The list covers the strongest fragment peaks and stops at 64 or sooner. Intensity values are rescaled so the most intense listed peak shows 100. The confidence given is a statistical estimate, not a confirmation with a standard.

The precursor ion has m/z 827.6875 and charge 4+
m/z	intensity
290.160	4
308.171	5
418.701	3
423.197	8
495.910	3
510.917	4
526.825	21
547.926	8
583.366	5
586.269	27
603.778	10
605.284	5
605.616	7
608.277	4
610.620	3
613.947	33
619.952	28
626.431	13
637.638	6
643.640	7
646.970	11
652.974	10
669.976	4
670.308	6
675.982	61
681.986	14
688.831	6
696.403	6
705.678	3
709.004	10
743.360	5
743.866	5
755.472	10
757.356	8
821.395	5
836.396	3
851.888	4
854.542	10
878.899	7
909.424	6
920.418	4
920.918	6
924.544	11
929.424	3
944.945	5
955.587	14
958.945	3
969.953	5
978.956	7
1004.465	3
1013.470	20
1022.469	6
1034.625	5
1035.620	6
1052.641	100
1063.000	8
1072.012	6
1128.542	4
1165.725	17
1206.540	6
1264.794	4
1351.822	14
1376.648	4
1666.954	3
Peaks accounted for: y5 (626.431), y6 (755.472), y7 (854.542), y8 (955.587), y9 (1052.641), y9(2+) (526.825), y10 (1165.725), y10(2+) (583.366), y11 (1264.794), y12 (1351.822), y15 (1666.954), b3 (308.171), b4 (423.197), b7 (836.396), b7(2+) (418.701), b11 (1206.540), b11(2+) (603.778), b13 (1376.648), b13(2+) (688.831), b14(2+) (757.356), b15(2+) (821.395), b15(3+) (547.926), b16(2+) (878.899), b16(3+) (586.269), b17(2+) (929.424), b17(3+) (619.952), b18(2+) (978.956), b18(3+) (652.974), b19(2+) (1022.469), b19(3+) (681.986), b20(2+) (1072.012), b21(2+) (1128.542), y9-H2O (1034.625), y9-NH3 (1035.620), b3-H2O (290.160), b17-H2O(2+) (920.418), b17-NH3(2+) (920.918), b18-H2O(2+) (969.953), b19-H2O(2+) (1013.470), b20-H2O(2+) (1063.000), int. PTVELR (696.403)
Peptide call: HAVDQERPSADLGHQDTVSVLPTVELRPIK (confidence 99%)
Chemical formula: C143H235N43O47 | Error: -3.4 ppm | Share of listed intensity explained: 68% | Bond coverage: 17 of 29 | From protein: Outer membrane protein beta-barrel domain-containing protein (NITMOv2_0306, A0A0K2G798) | Protein positions: 96-125 | Observed mass: 3306.721 Da | Order not fixed by the main ion series: H1-V3, Q5-R7, P8-D11, L12-G13, L26-K30

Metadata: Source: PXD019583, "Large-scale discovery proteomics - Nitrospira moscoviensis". Sampled organism(s): Nitrospira moscoviensis. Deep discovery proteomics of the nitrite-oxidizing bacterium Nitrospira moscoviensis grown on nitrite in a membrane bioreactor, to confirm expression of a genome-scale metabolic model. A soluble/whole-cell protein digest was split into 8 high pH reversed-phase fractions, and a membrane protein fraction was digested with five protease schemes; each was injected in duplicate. Experimental condition: run type: fraction series; strain: M-1; genome: NZ_CP011801.1; material: cells; medium: NOB mineral salts medium with nitrite; setting: membrane bioreactor, steady state; extract: soluble protein fraction, high pH reversed-phase fractionated; fraction: high pH fraction 8. Enzymatic digestion was performed using trypsin. Acquisition was done on Q Exactive.